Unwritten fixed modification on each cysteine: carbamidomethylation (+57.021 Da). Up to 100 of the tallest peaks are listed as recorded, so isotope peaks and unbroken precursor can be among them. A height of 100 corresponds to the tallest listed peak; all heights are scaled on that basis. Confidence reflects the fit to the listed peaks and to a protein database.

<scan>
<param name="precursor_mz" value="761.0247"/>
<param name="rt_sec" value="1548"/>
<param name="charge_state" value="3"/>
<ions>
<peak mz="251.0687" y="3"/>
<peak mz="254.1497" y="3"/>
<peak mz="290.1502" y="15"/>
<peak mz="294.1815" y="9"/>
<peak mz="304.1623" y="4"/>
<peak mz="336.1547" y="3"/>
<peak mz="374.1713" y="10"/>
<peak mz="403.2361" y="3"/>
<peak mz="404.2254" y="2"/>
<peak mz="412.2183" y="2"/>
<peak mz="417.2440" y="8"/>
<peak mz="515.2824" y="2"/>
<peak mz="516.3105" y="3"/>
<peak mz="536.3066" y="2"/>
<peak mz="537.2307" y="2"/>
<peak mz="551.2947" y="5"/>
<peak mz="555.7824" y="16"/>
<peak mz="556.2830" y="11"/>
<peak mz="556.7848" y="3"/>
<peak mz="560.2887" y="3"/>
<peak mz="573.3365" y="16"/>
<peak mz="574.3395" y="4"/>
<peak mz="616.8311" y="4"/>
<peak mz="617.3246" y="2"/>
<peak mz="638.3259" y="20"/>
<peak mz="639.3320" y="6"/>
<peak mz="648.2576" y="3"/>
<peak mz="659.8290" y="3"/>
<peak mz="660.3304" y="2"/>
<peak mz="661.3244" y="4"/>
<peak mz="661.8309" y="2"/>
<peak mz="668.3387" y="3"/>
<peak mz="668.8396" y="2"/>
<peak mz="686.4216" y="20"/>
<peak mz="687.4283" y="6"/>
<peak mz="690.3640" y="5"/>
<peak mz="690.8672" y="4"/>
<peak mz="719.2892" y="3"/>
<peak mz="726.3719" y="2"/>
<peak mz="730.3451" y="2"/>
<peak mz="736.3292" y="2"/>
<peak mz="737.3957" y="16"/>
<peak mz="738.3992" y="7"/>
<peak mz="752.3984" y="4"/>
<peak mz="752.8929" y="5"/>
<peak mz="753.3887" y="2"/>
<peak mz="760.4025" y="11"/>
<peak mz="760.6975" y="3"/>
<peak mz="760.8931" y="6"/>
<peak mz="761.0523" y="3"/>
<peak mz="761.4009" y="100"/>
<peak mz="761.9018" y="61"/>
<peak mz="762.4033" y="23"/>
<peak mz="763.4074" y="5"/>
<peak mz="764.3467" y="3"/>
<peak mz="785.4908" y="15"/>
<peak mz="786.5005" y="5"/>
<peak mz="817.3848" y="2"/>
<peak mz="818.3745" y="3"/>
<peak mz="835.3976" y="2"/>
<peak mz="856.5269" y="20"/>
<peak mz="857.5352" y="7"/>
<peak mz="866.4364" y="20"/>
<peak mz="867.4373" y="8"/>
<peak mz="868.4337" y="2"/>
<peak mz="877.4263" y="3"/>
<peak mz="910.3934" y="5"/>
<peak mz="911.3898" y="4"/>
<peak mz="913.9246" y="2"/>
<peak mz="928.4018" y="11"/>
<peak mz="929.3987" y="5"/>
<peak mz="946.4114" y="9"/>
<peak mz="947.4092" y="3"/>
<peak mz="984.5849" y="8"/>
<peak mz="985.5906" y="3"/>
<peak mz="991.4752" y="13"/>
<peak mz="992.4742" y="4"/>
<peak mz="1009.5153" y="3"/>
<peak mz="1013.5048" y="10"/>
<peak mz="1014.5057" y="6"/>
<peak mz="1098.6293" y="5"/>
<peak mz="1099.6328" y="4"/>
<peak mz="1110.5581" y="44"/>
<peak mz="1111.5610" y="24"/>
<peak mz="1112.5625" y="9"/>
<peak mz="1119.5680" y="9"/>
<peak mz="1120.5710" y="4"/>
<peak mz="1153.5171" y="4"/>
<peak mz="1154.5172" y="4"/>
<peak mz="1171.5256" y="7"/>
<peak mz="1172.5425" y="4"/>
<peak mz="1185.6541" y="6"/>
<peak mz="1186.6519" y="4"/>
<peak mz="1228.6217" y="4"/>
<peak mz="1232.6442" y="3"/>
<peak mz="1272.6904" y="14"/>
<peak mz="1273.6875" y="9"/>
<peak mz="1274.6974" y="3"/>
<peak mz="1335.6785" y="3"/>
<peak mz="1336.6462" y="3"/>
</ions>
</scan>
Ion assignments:
mz,ion
404.2254,y3 +QTR
551.2947,y4 +F
638.3259,y5 +S
737.3957,y6 +V
866.4364,y7 +E
1013.5048,y8 +F
1110.5581,y9 +P
555.7824,y9 2+
1335.6785,y11 +PQ
668.3387,y11 2+
946.4114,b10
1171.5256,b12 +PQ
659.8290,y11-NH3 2+
254.1497,b3-H2O
412.2183,b5-H2O
928.4018,b10-H2O
1153.5171,b12-H2O
374.1713,internal PFE
556.2830,y9 2+ isotope
556.7848,y9 2+ 2nd isotope
639.3320,y5 isotope
660.3304,y11-NH3 2+ isotope
668.8396,y11 2+ isotope
738.3992,y6 isotope
867.4373,y7 isotope
868.4337,y7 2nd isotope
929.3987,b10-H2O isotope
947.4092,b10 isotope
1014.5057,y8 isotope
1111.5610,y9 isotope
1112.5625,y9 2nd isotope
1154.5172,b12-H2O isotope
Putative peptide: GTLGTGQDSEPQPFEVSFQTR
Estimated confidence: 90%
Chemical formula: C98H149N27O36 | Calculated monoisotopic mass: 2280.0659 Da | Mass error: -5.9 ppm | Bond coverage: 8 of 20 | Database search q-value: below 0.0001 | Source protein: Lipoprotein (MXAN_6978, Q1CWY1) | Protein positions: 174-194 | Taxon: Myxococcus xanthus | Measured neutral mass: 2280.052 Da | Residues the ladder does not order: G1-E10, P11-Q12, Q19-R21
Likely also present: TFSSNQAVLGVIER [z=2] - y2 304.1623, b3 336.1547, y3 417.2440, y4 516.3105, b5 537.2307, y5 573.3365, y6 686.4216, b7 736.3292, y7 785.4908, b8 835.3976, y8 856.5269, y9 984.5849, y10 1098.6293, y11 1185.6541, y12 1272.6904

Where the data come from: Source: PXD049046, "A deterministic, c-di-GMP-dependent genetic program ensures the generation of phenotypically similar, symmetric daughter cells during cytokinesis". Sample source (organism): Myxococcus xanthus. Recorded for this sample: material: cells; treatment: biotin 100 µM and cephalexin 35 µg/ml; time: 4 h; medium: 1% CTT liquid medium; extract: streptavidin enrichment of biotinylated proteins, on-bead tryptic digest. Digest: trypsin. Instrument used: Orbitrap Exploris 480. Fragmentation used: HCD.